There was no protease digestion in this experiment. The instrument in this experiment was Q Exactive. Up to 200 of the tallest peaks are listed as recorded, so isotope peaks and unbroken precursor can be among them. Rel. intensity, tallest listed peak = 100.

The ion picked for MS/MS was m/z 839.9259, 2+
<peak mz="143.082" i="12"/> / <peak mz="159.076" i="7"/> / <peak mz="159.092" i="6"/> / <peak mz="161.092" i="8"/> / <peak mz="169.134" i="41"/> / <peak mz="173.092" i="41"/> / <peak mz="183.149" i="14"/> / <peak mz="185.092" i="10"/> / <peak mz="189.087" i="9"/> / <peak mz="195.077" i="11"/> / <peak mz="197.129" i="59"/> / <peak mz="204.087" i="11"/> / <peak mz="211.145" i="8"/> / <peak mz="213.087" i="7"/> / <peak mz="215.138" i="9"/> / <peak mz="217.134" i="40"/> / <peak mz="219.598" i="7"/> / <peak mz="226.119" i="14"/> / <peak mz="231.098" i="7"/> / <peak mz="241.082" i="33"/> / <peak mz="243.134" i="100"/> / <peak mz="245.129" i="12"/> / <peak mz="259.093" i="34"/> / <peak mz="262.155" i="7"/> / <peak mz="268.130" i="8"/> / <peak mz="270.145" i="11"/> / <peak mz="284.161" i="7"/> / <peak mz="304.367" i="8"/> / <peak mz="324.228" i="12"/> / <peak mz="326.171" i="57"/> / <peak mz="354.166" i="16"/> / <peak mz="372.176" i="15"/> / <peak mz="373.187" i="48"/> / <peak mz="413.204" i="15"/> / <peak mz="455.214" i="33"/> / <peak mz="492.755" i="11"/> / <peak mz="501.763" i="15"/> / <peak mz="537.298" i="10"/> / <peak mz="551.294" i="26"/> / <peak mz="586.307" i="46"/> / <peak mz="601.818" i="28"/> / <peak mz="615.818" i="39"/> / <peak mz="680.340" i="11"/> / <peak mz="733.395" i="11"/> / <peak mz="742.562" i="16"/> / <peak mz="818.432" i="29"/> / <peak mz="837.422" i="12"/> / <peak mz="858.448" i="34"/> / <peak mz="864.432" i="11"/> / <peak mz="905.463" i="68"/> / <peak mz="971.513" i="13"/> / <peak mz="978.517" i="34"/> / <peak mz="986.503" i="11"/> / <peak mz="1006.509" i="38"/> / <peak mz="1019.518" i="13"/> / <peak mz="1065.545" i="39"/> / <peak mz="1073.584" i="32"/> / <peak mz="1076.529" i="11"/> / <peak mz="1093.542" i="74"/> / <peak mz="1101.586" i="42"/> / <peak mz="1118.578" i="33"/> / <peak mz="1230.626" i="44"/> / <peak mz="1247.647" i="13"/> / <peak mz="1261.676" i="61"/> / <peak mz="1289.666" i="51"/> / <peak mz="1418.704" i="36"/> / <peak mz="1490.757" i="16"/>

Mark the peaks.
243.134	y2-H2O
1093.542	b10
326.171	internal PVE
1289.666	b12
373.187	internal PFQ
586.307	y5
1065.545	a10
1006.509	b9
1418.704	b13
978.517	a9
455.214	internal PVEE
1118.578	y10
1490.757	y13
372.176	y3-H2O
413.204	internal SPVE
971.513	y9
864.432	b7
189.087	b2
161.092	a2
268.130	b3-H2O
284.161	internal SPV

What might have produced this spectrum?
STPFQFRAASPVEEL, very strong

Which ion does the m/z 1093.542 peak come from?
m/z 1093.542 is identified as b10, representing the first 10 residues (STPFQFRAAS), charge 1+.

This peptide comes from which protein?
Tax1-binding protein 1 homolog (Tax1bp1, Q3UKC1, Mus musculus), residues 115 to 129.

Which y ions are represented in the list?
y5, y9, y10 and y13.

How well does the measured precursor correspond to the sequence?
The computed m/z is 839.9254; the error is therefore +0.6 ppm.